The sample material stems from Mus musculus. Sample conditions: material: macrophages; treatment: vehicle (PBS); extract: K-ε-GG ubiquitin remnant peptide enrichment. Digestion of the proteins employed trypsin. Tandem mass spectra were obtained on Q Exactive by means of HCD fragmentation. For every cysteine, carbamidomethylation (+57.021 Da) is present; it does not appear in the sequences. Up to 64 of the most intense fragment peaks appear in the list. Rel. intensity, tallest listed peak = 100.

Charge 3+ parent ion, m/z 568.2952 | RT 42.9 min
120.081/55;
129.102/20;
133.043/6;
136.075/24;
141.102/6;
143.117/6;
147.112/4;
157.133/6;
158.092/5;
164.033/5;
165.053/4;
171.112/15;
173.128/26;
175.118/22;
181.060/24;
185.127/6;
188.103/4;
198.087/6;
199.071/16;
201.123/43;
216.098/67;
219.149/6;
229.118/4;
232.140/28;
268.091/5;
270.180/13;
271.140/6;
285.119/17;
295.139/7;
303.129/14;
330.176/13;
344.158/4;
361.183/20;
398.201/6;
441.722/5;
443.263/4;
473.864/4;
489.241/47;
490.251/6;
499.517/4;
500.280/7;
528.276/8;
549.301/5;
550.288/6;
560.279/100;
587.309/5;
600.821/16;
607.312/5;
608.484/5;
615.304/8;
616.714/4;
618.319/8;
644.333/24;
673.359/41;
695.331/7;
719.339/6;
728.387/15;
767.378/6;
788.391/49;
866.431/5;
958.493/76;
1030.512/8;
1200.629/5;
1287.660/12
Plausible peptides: {"SQSISK(gg)GLDIAQEGR": "near certain, 99%"}
Mods: a diglycine remnant of ubiquitin on K6 | Molecular formula: C69H119N23O27 | Calculated mass: 1701.8646 Da | Precursor error: -0.5 ppm | Matched intensity: 71% | Bonds covered: 12 of 14 | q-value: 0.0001 | Protein: MKIAA0218 protein (Tatdn2, Q571H2) | Residues: 462-476 | Organism: Mus musculus | Observed mass: 1701.864 Da | Order not shown by the fragments: S1-Q2, G7-L8
Identified fragments:
| m/z | ion |
|---|---|
| 175.12 | y1 |
| 232.14 | y2 |
| 361.18 | y3 |
| 489.24 | y4 |
| 560.28 | y5 |
| 673.36 | y6 |
| 788.39 | y7 |
| 958.49 | y9 |
| 1200.63 | y10 |
| 600.82 | y10²⁺ |
| 1287.66 | y11 |
| 644.33 | y11²⁺ |
| 216.10 | b2 |
| 303.13 | b3 |
| 1030.51 | b9 |
| 158.09 | y1-NH3 |
| 344.16 | y3-NH3 |
| 198.09 | b2-H2O |
| 199.07 | b2-NH3 |
| 285.12 | b3-H2O |
| 398.20 | b4-H2O |
| 188.10 | a2 |
| 143.12 | internal GL-CO |
| 157.13 | internal IA-CO |
| 171.11 | internal GL |
| 173.13 | internal SI-CO |
| 185.13 | internal IA |
| 201.12 | internal SI |
| 229.12 | internal LD |
| 330.18 | internal SK(gg) |
| 443.26 | internal ISK(gg) |
| 500.28 | internal ISK(gg)G |
| 528.28 | internal K(gg)GLD |